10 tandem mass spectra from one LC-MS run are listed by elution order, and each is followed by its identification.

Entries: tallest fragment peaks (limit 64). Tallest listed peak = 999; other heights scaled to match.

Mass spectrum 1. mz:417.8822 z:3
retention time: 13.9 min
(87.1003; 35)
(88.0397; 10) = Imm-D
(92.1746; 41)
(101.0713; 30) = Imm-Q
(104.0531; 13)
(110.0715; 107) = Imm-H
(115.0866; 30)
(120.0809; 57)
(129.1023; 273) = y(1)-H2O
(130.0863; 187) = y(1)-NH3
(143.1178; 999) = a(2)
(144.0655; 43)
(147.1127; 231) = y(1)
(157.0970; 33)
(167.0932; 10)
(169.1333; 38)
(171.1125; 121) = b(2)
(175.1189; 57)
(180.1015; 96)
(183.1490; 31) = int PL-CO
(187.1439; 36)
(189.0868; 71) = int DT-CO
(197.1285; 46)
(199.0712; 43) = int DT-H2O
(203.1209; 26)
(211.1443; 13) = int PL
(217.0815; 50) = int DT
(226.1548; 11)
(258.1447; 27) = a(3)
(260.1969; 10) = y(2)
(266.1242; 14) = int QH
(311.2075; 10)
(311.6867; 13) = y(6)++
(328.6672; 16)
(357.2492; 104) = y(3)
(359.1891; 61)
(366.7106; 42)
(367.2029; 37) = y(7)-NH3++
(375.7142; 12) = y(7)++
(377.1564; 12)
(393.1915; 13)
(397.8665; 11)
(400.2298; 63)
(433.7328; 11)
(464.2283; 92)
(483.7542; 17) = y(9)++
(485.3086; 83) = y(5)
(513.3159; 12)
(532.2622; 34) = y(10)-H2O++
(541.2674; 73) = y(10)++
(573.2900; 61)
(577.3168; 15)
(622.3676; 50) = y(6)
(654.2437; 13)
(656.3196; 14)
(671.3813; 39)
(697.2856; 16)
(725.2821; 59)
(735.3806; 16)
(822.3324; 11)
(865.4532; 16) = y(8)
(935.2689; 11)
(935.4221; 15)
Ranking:
* GIDTDQHGAPLK 99%
Mass error: -0.6 ppm
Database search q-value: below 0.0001
Stretches of unproven order: G1-I2, G8-A9
Likely co-fragmented peptide: VGTLAM(+15.99)AR (2+), giving 157.0970 (b(2)); 175.1189 (y(1)); 393.1915 (y(3)); 464.2283 (y(4)); 577.3168 (y(5)); 735.3806 (y(7))

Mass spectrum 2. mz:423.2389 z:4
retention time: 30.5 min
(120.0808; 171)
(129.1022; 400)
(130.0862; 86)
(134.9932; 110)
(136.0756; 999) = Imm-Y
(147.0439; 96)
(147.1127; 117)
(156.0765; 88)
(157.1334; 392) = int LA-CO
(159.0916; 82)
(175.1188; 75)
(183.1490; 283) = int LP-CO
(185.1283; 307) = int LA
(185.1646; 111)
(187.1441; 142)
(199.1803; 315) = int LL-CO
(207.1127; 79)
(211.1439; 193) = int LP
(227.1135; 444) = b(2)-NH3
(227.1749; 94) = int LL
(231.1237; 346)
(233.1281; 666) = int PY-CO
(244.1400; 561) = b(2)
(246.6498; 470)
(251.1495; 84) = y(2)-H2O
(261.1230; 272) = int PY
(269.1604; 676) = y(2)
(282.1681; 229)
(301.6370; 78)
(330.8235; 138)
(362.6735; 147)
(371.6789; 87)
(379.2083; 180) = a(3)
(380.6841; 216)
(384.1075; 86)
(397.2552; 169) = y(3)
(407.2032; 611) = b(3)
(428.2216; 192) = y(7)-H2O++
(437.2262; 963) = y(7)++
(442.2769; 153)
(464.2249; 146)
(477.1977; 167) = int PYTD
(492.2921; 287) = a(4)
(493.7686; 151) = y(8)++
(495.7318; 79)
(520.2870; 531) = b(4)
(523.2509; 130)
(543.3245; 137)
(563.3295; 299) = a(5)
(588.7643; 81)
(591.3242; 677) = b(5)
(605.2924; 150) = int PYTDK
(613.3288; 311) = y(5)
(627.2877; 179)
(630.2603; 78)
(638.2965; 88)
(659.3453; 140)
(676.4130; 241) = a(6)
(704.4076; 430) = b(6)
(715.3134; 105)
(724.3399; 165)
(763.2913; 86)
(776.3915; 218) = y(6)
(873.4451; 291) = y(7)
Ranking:
* SRYLALLPYTDKHL 99%
Mass error: +0.9 ppm
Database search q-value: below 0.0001
Stretches of unproven order: S1-R2, T10-D11, H13-L14

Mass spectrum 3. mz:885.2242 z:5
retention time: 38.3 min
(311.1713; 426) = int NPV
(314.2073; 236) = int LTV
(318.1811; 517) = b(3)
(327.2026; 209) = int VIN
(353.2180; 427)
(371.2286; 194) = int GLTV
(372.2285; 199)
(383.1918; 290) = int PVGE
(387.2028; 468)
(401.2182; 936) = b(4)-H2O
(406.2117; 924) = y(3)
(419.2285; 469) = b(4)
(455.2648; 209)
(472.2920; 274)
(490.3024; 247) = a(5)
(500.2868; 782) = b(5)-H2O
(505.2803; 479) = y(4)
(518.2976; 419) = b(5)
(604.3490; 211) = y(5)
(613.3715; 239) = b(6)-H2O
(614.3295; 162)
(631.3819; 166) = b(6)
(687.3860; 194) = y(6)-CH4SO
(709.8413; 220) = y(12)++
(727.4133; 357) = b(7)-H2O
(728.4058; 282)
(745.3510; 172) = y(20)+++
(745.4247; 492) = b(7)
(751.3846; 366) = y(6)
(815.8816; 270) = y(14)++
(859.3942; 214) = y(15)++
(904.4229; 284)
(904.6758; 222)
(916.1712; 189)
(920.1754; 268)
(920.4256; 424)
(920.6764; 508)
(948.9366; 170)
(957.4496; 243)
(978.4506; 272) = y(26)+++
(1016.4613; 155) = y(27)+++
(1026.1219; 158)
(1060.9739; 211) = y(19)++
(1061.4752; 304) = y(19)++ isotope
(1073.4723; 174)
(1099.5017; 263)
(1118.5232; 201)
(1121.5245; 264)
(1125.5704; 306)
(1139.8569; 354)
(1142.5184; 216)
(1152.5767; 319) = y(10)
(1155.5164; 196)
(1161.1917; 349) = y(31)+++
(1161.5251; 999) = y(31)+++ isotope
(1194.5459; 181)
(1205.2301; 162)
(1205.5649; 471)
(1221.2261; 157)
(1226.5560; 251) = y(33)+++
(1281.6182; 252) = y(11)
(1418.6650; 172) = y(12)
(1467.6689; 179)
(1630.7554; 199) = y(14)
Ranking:
* FGLTVINPVGETFNPEHHQAIGM(+15.99)QASPDHESNTVM(+15.99)VVMQK 90%
Mass error: -0.7 ppm
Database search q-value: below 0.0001
Stretches of unproven order: F1-L3, P8-V9, G10-F13, P15-A20, G22-A25, P27-D28, S31-V34, M38-K40

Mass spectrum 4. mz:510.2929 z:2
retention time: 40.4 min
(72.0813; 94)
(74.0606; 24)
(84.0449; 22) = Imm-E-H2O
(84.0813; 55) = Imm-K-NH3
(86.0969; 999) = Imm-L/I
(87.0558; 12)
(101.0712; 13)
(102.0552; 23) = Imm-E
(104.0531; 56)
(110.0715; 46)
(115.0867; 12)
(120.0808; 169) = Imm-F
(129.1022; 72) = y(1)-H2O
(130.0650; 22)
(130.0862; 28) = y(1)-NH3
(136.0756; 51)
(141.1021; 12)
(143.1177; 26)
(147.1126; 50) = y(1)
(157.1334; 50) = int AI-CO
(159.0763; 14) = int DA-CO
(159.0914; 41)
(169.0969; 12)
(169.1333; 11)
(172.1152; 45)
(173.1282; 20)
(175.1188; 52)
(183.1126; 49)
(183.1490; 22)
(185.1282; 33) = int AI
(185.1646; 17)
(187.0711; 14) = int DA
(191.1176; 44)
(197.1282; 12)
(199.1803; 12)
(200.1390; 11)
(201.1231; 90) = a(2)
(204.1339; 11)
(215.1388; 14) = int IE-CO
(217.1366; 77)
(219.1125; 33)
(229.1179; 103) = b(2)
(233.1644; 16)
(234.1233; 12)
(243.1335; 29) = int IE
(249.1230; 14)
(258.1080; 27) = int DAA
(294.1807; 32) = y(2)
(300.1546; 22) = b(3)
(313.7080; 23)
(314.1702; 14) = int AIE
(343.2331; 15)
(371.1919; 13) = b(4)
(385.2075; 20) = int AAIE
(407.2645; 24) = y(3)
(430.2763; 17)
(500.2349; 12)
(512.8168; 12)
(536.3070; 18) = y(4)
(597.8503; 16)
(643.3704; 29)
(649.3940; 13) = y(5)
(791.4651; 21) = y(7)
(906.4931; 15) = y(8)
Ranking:
* IDAAIELFK 99%
Mass error: +1.3 ppm
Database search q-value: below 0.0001
Stretches of unproven order: none

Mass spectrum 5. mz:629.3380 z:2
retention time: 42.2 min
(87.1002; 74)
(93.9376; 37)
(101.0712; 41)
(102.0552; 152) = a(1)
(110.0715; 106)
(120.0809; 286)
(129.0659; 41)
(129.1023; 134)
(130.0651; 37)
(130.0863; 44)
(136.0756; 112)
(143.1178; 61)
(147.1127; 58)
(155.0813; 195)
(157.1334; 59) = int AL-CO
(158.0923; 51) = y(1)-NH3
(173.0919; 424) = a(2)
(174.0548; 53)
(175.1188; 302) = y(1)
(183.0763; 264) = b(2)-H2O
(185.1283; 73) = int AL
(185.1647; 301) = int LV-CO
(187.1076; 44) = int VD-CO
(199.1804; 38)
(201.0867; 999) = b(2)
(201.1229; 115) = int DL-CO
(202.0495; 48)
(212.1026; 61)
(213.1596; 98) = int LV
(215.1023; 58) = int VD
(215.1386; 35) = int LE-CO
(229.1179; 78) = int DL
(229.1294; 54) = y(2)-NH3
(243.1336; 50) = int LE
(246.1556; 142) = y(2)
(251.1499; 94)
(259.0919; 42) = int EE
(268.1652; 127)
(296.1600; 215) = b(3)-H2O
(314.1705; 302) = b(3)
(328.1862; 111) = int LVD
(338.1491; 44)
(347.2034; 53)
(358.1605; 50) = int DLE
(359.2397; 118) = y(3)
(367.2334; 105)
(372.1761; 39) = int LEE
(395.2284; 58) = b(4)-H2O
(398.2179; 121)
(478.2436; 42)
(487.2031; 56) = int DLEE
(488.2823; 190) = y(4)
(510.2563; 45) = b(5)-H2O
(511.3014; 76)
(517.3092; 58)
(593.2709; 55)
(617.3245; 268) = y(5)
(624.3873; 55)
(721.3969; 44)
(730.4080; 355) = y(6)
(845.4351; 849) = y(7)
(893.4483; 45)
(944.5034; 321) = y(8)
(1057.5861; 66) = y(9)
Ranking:
* EALVDLEEIAR 99%
Mass error: +0.2 ppm
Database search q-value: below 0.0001
Stretches of unproven order: E1-A2

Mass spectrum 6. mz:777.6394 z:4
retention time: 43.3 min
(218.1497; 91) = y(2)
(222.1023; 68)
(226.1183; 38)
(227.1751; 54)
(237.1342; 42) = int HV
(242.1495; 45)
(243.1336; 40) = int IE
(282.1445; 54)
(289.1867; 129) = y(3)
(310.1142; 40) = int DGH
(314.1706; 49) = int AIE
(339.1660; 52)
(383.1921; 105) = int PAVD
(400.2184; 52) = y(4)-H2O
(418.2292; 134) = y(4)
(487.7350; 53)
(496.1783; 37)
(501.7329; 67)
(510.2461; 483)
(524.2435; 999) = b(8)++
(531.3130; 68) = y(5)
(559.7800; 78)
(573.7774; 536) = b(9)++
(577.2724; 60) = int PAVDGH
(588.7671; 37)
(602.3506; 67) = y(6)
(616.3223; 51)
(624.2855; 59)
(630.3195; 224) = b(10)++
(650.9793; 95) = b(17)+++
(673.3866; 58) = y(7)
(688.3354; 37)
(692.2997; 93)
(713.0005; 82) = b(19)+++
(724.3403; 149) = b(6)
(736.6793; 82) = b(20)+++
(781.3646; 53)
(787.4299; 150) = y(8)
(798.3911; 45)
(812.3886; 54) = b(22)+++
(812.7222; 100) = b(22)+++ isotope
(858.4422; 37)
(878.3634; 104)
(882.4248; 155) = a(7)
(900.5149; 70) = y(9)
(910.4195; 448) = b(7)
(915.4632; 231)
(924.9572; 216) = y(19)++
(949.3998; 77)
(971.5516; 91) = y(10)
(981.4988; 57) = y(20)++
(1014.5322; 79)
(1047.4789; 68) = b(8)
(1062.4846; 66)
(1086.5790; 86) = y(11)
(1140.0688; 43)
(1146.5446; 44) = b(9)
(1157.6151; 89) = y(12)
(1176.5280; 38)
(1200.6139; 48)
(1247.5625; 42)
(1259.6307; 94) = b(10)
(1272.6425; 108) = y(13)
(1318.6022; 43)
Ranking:
* RFEAYGWHVIPAVDGHDADAINAAIEAAK 99%
Mass error: +0.8 ppm
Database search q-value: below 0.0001
Stretches of unproven order: R1-G6, P11-H16, A28-K29

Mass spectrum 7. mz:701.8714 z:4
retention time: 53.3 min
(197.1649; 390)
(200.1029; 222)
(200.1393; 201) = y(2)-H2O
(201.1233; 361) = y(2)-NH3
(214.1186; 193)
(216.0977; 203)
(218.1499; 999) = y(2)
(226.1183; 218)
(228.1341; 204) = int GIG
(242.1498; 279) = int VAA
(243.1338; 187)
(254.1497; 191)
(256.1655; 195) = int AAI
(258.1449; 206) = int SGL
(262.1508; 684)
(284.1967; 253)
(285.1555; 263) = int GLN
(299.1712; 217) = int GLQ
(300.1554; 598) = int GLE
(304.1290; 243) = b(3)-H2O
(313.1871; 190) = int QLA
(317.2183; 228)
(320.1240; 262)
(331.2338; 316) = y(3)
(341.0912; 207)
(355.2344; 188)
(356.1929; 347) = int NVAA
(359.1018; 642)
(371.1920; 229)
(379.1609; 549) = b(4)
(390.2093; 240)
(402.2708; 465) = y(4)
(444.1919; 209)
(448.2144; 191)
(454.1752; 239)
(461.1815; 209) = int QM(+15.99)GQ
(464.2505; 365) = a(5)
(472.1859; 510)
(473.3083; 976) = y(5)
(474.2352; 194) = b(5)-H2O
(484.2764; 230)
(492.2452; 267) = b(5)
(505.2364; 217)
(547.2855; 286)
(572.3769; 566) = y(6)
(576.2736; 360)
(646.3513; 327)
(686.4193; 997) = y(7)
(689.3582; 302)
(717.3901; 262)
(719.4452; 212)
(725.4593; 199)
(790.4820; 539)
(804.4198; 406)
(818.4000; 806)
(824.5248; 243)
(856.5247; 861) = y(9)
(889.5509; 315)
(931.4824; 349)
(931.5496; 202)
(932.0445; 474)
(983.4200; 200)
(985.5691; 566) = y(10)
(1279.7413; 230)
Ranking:
* ASYGIGLQM(+15.99)GQQLAQSGLEGLNVAAIAK 90%
Mass error: +0.9 ppm
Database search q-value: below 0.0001
Stretches of unproven order: A1-G4, G6-L18, G20-L21, A27-K28
Likely co-fragmented peptide: AIVAEVNEAASGALSAVVADSR (3+), giving 262.1508 (y(2)); 284.1967 (b(3)); 355.2344 (b(4)); 448.2144 (y(4)); 484.2764 (b(5)); 547.2855 (y(5)); 646.3513 (y(6)); 717.3901 (y(7)); 804.4198 (y(8))

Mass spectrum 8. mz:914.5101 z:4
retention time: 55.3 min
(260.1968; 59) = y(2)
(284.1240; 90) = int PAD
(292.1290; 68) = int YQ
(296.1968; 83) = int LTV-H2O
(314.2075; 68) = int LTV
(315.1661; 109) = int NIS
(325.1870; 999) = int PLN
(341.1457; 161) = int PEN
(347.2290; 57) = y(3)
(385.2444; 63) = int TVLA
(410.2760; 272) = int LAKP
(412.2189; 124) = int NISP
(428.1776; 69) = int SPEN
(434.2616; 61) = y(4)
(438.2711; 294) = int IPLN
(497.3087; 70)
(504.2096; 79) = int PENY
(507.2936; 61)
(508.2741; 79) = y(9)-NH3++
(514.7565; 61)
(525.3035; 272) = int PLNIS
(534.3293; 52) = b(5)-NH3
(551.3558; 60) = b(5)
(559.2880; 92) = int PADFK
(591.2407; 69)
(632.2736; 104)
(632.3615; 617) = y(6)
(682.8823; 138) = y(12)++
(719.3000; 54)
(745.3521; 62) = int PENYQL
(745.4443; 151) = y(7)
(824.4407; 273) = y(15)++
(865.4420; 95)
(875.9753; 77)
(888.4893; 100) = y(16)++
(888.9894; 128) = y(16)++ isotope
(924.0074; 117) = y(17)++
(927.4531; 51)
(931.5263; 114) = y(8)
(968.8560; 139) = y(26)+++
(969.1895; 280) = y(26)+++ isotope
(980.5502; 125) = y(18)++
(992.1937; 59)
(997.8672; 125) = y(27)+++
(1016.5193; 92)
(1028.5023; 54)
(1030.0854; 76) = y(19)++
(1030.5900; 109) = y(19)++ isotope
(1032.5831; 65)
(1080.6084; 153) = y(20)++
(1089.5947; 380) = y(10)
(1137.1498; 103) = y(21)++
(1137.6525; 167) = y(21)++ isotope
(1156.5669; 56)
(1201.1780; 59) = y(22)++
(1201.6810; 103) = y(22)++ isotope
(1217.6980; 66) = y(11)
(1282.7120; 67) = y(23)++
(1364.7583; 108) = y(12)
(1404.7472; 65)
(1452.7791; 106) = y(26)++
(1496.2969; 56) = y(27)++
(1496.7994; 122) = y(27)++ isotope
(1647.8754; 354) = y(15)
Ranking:
* LIPLNISPENYQLTVLAKPADFKGTWLPTSSLK 99%
Mass error: +1.1 ppm
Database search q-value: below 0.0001
Stretches of unproven order: L1-N5, P8-N10, P19-D21, G24-T25, P28-T29, L32-K33

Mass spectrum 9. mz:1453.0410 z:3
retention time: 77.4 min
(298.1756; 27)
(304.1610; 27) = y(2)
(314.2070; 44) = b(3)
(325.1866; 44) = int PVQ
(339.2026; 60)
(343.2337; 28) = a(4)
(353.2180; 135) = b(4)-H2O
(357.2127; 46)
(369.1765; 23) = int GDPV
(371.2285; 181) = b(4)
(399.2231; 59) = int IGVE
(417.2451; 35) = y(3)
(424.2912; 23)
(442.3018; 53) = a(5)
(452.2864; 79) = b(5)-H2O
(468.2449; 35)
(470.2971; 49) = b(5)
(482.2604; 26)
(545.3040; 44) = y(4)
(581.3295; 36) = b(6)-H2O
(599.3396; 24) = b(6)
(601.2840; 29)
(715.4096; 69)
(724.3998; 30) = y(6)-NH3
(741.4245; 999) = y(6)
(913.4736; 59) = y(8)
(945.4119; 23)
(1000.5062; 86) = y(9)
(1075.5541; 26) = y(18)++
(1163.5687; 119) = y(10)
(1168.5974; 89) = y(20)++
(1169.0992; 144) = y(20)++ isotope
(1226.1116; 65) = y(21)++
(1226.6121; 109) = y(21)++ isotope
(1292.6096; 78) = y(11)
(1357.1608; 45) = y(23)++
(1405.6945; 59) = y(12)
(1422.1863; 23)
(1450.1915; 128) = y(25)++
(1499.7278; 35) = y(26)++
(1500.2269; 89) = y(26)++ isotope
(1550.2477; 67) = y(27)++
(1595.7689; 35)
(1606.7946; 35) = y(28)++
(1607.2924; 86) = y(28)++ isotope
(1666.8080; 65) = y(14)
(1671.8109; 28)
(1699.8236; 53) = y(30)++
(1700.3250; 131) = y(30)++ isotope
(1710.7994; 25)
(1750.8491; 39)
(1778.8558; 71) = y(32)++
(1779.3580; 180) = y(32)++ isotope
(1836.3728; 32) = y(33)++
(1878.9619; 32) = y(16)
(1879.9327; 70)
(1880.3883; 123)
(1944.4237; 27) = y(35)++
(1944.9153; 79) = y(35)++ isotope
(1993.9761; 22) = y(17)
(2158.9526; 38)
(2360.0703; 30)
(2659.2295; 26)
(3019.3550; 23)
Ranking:
* TVIGVESDGTGELTVGEFDDSVRDLVNFLEYSGDPVQLER 99%
Mass error: +2.1 ppm
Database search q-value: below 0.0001
Stretches of unproven order: T1-I3, G9-T10, G11-E12, G16-E17, F18-D19, S21-V22, L25-V26, N27-F28, G33-D34, P35-V36, E39-R40

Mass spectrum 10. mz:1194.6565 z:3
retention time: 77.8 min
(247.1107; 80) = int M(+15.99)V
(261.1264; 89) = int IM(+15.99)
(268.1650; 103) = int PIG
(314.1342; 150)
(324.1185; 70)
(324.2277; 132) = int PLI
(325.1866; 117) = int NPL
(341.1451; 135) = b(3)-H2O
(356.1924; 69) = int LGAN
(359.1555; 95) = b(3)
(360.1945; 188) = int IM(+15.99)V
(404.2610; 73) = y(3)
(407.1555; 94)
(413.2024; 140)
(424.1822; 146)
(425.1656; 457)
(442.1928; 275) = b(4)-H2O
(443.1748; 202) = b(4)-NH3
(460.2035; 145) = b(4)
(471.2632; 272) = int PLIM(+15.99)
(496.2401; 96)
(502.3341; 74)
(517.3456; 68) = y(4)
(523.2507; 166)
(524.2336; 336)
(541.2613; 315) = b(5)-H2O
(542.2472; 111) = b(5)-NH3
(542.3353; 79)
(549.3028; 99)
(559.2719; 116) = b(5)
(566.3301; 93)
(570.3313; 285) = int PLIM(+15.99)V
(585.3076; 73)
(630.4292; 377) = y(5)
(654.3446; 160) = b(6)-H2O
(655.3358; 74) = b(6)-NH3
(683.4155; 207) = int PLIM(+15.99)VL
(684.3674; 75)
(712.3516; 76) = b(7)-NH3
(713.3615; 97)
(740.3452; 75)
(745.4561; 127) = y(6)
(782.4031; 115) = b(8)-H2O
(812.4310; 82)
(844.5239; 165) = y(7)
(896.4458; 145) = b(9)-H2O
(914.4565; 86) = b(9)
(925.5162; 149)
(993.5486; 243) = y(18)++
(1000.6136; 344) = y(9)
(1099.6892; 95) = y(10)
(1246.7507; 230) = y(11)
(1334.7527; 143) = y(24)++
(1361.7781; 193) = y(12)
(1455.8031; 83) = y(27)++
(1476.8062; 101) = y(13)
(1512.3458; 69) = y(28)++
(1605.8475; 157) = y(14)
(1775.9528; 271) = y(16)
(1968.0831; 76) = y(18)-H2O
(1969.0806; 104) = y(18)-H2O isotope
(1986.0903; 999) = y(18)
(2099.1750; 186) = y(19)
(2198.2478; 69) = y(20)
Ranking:
* QTETVLGANPLIM(+15.99)VLPIGIEDDFVGVVDLLTRK 99%
Mass error: +1.4 ppm
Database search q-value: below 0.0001
Stretches of unproven order: Q1-E3, G7-N9, P10-M13, P16-I17, G18-I19, G25-V26, T31-K33

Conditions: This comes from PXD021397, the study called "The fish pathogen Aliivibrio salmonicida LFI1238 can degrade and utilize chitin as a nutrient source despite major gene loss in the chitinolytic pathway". The sample derives from Aliivibrio salmonicida LFI1238. Experimental condition: strain: LFI1238; medium: minimal medium with 1% beta-chitin as sole carbon source; time: mid-exponential phase. Proteins were proteolysed with trypsin. Recorded with HCD fragmentation (instrument: Q Exactive).